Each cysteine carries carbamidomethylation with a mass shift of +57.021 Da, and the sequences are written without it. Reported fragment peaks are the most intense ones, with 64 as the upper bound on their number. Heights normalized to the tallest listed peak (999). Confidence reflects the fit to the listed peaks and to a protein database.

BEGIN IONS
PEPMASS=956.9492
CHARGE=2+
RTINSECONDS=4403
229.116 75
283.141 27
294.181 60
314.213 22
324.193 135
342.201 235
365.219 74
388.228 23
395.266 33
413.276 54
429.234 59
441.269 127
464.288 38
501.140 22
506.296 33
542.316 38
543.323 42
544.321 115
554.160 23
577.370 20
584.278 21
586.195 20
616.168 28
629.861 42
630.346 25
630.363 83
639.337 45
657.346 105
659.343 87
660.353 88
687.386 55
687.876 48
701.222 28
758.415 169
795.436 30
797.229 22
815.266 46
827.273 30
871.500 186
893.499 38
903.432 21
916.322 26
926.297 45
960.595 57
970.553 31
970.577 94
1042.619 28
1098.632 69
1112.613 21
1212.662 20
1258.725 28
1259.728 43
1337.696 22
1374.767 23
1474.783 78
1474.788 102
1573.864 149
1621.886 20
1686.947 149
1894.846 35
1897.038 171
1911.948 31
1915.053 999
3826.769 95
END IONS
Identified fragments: 283.141 (a2), 388.228 (y3), 544.321 (y5), 586.195 (b4), 659.343 (y6), 701.222 (b5), 758.415 (y7), 815.266 (b6), 871.500 (y8), 926.297 (b8-17), 970.577 (y9), 1098.632 (y11), 1212.662 (y12)
Putative IDs:
* FYDCDNGAVLVDGVNVR (99%)
Elemental formula: C82H125N23O28S
Theoretical neutral mass: 1911.8785 Da
Precursor error: +2.8 ppm
Explained intensity: 19%

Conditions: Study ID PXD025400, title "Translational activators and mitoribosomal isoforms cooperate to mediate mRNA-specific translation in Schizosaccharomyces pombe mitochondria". The sample under study is from Schizosaccharomyces pombe 927. Digestion: trypsin. The instrument in this experiment was timsTOF Pro.